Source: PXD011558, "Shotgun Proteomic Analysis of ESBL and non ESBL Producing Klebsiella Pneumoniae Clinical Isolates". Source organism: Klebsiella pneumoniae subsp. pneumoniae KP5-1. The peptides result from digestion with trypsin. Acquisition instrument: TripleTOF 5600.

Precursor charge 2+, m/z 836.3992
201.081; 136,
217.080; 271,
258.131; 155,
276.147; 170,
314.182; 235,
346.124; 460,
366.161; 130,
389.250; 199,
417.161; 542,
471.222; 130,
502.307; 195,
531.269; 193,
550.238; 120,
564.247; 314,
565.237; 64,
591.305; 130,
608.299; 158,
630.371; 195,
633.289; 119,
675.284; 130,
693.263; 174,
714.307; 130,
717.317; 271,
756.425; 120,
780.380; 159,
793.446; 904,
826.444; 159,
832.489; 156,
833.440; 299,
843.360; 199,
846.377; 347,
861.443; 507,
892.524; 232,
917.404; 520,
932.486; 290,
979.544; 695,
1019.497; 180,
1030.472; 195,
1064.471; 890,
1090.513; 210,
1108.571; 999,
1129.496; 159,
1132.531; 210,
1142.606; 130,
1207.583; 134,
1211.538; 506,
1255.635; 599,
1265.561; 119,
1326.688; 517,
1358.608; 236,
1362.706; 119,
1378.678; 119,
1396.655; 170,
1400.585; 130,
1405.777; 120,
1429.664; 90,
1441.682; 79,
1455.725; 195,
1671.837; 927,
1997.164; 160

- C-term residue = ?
  K = lysine.

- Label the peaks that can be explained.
  276.15 (y2) | 389.25 (y3) | 502.31 (y4) | 630.37 (y5) | 793.45 (y6) | 892.52 (y7) | 979.54 (y8) | 1108.57 (y9) | 1255.64 (y10) | 1326.69 (y11) | 1455.73 (y12) | 217.08 (b2) | 346.12 (b3) | 417.16 (b4) | 564.25 (b5) | 693.26 (b6) | 1396.66 (b12) | 675.28 (b6-H2O) | 1265.56 (b11-H2O) | 1378.68 (b12-H2O)

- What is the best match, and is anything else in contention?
  1. SEEAFESVYQLIEK (99%)

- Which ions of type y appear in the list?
  y2, y3, y4, y5, y6, y7, y8, y9, y10, y11 and y12.

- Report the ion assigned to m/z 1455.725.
  That peak, m/z 1455.725, is y12: the last 12 residues (EAFESVYQLIEK), charge 1+.

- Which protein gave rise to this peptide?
  protein-tyrosine-phosphatase (GY104_04970, A0A6B2HWG1), residues 120 to 133; it is shared, with other genes numbering 1.